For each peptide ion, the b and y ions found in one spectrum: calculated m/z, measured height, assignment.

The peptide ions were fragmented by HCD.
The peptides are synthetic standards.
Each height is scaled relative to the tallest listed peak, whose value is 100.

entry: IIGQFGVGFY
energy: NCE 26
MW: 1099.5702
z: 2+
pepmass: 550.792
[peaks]
{"mz": 182.081, "i": 100} "y1"
{"mz": 329.150, "i": 13} "y2"
{"mz": 386.171, "i": 9} "y3"
{"mz": 772.435, "i": 26} "b8"
{"mz": 919.504, "i": 21} "b9"
//

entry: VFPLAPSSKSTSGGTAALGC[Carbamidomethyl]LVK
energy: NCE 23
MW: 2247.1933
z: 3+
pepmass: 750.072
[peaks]
{"mz": 147.113, "i": 6} "y1"
{"mz": 246.181, "i": 3} "y2"
{"mz": 247.144, "i": 28} "b2"
{"mz": 344.197, "i": 5} "b3"
{"mz": 345.204, "i": 1} "y6^2"
{"mz": 359.265, "i": 1} "y3"
{"mz": 416.241, "i": 1} "y8^2"
{"mz": 457.281, "i": 6} "b4"
{"mz": 466.765, "i": 1} "y9^2"
{"mz": 519.296, "i": 3} "y4"
{"mz": 528.318, "i": 26} "b5"
{"mz": 558.308, "i": 1} "b11^2"
{"mz": 567.303, "i": 1} "y12^2"
{"mz": 576.317, "i": 19} "y5"
{"mz": 630.335, "i": 1} "b13^2"
{"mz": 658.846, "i": 1} "b14^2"
{"mz": 709.370, "i": 2} "b15^2"
{"mz": 725.390, "i": 2} "y15^2"
{"mz": 744.888, "i": 3} "b16^2"
{"mz": 760.439, "i": 14} "y7"
{"mz": 768.906, "i": 2} "y16^2"
{"mz": 780.407, "i": 4} "b17^2"
{"mz": 812.422, "i": 2} "y17^2"
{"mz": 831.476, "i": 8} "y8"
{"mz": 836.949, "i": 2} "b18^2"
{"mz": 860.949, "i": 100} "y18^2"
{"mz": 896.467, "i": 45} "y19^2"
{"mz": 932.523, "i": 2} "y9"
{"mz": 953.009, "i": 12} "y20^2"
{"mz": 989.545, "i": 3} "y10"
{"mz": 1001.536, "i": 83} "y21^2"
{"mz": 1046.566, "i": 3} "y11"
{"mz": 1051.551, "i": 1} "b22^2"
{"mz": 1133.598, "i": 1} "y12"
//

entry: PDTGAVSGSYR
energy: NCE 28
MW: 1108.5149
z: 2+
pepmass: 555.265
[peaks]
{"mz": 175.119, "i": 17} "y1"
{"mz": 213.087, "i": 82} "b2"
{"mz": 314.135, "i": 36} "b3"
{"mz": 371.156, "i": 10} "b4"
{"mz": 442.193, "i": 40} "b5"
{"mz": 449.225, "i": 7} "y9^2"
{"mz": 482.236, "i": 32} "y4"
{"mz": 541.262, "i": 27} "b6"
{"mz": 569.268, "i": 96} "y5"
{"mz": 628.294, "i": 9} "b7"
{"mz": 668.336, "i": 72} "y6"
{"mz": 739.373, "i": 36} "y7"
{"mz": 796.395, "i": 59} "y8"
{"mz": 897.442, "i": 100} "y9"
{"mz": 1012.469, "i": 60} "y10"
//

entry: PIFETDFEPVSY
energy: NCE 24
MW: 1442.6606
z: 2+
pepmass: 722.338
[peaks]
{"mz": 182.081, "i": 31} "y1"
{"mz": 211.144, "i": 3} "b2"
{"mz": 269.113, "i": 100} "y2"
{"mz": 358.213, "i": 2} "b3"
{"mz": 368.182, "i": 2} "y3"
{"mz": 465.234, "i": 48} "y4"
{"mz": 487.255, "i": 7} "b4"
{"mz": 594.277, "i": 4} "y5"
{"mz": 703.330, "i": 10} "b6"
{"mz": 850.398, "i": 11} "b7"
{"mz": 957.420, "i": 1} "y8"
{"mz": 979.441, "i": 72} "b8"
{"mz": 1076.494, "i": 4} "b9"
{"mz": 1175.562, "i": 30} "b10"
{"mz": 1262.594, "i": 5} "b11"
//